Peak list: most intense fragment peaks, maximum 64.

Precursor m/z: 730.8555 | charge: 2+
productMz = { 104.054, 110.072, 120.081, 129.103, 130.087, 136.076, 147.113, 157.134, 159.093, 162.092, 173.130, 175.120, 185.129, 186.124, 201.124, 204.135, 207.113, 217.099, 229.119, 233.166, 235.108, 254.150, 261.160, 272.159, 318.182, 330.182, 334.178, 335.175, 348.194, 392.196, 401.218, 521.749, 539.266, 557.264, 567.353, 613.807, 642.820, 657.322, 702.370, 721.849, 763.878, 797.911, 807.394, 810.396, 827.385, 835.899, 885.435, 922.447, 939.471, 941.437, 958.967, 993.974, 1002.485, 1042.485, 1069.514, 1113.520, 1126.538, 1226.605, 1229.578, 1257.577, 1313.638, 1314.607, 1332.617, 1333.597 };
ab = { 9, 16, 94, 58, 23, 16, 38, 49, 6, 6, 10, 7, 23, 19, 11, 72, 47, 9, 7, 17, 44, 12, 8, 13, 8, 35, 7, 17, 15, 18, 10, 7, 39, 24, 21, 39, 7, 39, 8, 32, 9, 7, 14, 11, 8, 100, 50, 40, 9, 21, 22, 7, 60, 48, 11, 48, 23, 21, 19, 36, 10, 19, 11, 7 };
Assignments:
| m/z | ion |
|---|---|
| 104.054 | imm(M) |
| 120.081 | imm(F) |
| 129.103 | y1-H2O |
| 130.087 | y1-NH3 |
| 147.113 | y1 |
| 157.134 | internal LA-CO |
| 173.130 | internal SL-CO |
| 185.129 | internal LA |
| 186.124 | y2-H2O |
| 201.124 | internal SL |
| 204.135 | y2 |
| 207.113 | a2 |
| 217.099 | b2-H2O |
| 235.108 | b2 |
| 254.150 | internal SLA-H2O |
| 272.159 | internal SLA |
| 330.182 | b3-H2O |
| 335.175 | y3 |
| 348.194 | b3 |
| 392.196 | y4 |
| 401.218 | b4-H2O |
| 521.749 | y9++ |
| 539.266 | y5 |
| 557.264 | y10++ |
| 613.807 | y11++ |
| 657.322 | y12++ |
| 721.849 | prec-H2O++ |
| 810.396 | y7 |
| 922.447 | b8 |
| 941.437 | y8 |
| 1042.485 | y9 |
| 1069.514 | b9 |
| 1113.520 | y10 |
| 1126.538 | b10 |
| 1226.605 | y11 |
| 1229.578 | a11 |
| 1257.577 | b11 |
| 1313.638 | y12 |
| 1314.607 | b12 |
Proposed peptide: FSLATMRDFGMGK (prob. 0.99)
PTMs: none | Mass error: +0.9 ppm | Share of listed intensity explained: 72% | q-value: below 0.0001

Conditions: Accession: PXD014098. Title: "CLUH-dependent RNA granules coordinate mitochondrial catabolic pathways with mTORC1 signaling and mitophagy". The sample was sourced from Mus musculus. The sample: material: primary hepatocytes; genotype: liver-specific Cluh knockout. The proteins had been digested by trypsin. Spectra were acquired by HCD fragmentation; the instrument was Q Exactive.